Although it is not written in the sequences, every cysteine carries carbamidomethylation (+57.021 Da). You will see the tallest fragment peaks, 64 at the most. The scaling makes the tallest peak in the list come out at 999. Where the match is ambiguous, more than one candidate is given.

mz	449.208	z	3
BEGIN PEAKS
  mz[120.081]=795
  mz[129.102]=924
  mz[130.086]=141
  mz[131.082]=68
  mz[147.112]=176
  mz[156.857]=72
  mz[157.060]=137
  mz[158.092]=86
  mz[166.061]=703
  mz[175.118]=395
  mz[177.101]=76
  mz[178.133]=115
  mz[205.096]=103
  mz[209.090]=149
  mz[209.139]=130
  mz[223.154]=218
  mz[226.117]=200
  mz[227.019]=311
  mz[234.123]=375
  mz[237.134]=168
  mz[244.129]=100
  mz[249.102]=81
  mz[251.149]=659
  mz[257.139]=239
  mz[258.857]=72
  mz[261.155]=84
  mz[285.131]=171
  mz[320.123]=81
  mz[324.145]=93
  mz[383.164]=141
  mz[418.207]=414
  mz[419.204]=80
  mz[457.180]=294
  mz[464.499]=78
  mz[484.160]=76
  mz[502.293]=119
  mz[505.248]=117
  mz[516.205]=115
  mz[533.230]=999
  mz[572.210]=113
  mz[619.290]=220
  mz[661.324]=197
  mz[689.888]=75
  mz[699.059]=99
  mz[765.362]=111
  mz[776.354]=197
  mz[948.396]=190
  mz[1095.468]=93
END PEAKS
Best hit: IHFGDDKDNER
Assignment confidence: very strong, 99%
Modified residues: none | Molecular formula: C56H84N18O21 | Explained intensity: 47% | Bonds covered: 7 of 10 | Taxon: Homo sapiens | Residues whose order the peaks leave open: I1-H2, G4-D5, N9-E10
What each peak is:
BEGIN PEAKS
  mz[120.081]=795 immonium F
  mz[129.102]=924 ?
  mz[130.086]=141 ?
  mz[131.082]=68 ?
  mz[147.112]=176 ?
  mz[156.857]=72 ?
  mz[157.060]=137 ?
  mz[158.092]=86 y1-NH3
  mz[166.061]=703 ?
  mz[175.118]=395 y1
  mz[177.101]=76 internal FG-CO
  mz[178.133]=115 ?
  mz[205.096]=103 internal FG
  mz[209.090]=149 ?
  mz[209.139]=130 ?
  mz[223.154]=218 a2
  mz[226.117]=200 ?
  mz[227.019]=311 ?
  mz[234.123]=375 ?
  mz[237.134]=168 ?
  mz[244.129]=100 internal DK
  mz[249.102]=81 ?
  mz[251.149]=659 b2
  mz[257.139]=239 ?
  mz[258.857]=72 ?
  mz[261.155]=84 ?
  mz[285.131]=171 ?
  mz[320.123]=81 internal FGD
  mz[324.145]=93 ?
  mz[383.164]=141 ?
  mz[418.207]=414 y3
  mz[419.204]=80 ?
  mz[457.180]=294 internal HFGD
  mz[464.499]=78 ?
  mz[484.160]=76 ?
  mz[502.293]=119 ?
  mz[505.248]=117 ?
  mz[516.205]=115 y4-NH3
  mz[533.230]=999 y4
  mz[572.210]=113 ?
  mz[619.290]=220 ?
  mz[661.324]=197 y5
  mz[689.888]=75 ?
  mz[699.059]=99 ?
  mz[765.362]=111 ?
  mz[776.354]=197 y6
  mz[948.396]=190 y8
  mz[1095.468]=93 y9
END PEAKS

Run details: The sample under study is from Homo sapiens. The sample: strain: HepG2-NTCP-K7; material: cell extract; time: 5 min; extract: streptavidin bead pull-down, urea elution. Digestion of the proteins employed trypsin. Acquisition: HCD on Orbitrap Exploris 480.